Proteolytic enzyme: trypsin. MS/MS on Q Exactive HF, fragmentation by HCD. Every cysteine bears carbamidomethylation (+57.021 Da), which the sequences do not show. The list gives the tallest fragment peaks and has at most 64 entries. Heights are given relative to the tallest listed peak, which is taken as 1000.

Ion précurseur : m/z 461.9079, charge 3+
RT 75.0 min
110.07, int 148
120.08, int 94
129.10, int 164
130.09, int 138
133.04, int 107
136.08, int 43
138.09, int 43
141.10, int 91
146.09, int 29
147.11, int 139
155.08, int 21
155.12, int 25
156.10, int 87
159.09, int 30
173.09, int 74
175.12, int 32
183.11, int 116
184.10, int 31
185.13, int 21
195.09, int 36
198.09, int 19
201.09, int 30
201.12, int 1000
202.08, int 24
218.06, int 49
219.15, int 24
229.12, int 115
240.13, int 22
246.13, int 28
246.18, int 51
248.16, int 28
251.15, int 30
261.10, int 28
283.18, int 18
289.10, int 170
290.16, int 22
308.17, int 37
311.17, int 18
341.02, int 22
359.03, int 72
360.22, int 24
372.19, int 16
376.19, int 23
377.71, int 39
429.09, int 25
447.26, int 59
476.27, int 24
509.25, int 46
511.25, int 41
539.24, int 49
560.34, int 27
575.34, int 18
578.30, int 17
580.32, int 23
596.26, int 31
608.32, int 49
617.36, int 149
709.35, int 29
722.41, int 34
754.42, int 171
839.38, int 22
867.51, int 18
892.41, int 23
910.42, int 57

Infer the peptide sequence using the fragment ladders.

The precursor at m/z 461.9079 with charge 3+ has a neutral mass of 1382.702 Da.

Beginning at water plus a proton (19.018), read the y ions from the C-terminus:
y1 147.11: +128.09 = K
y2 246.18: +99.07 = V
y3 360.22: +114.04 = N
y4 447.26: +87.04 = S
y5 560.34: +113.08 = L/I
y6 617.36: +57.02 = G
y7 754.42: +137.06 = H
y8 867.51: +113.09 = L/I
From the final y ion to the full peptide (MH+): 516.20 = a gap, not read here

From these steps alone: <516.20>LHGLSNVK. Mass does not tell L from I, so L stands for either.

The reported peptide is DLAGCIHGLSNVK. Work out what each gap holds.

- DLAGC[Carbamidomethyl]: calculated 516.200, observed 516.20
The whole peptide comes to 1382.698 Da, against 1382.702 measured.

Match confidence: confident
Peak identities: a2 = 201.12, y7 = 754.42, int. AGC = 289.10, y1-H2O = 129.10, y6 = 617.36, imm(H) = 110.07, y1 = 147.11, y1-NH3 = 130.09, b2 = 229.12, imm(C(cam)) = 133.04, y4 = 447.26, y2 = 246.18, int. GC = 218.06, y7^2 = 377.71, int. IHG = 308.17, int. HG = 195.09, int. IH = 251.15, y5 = 560.34, int. SN = 202.08, y3 = 360.22, int. LA = 185.13, y8 = 867.51, y11^2 = 578.30, int. GLSN = 372.19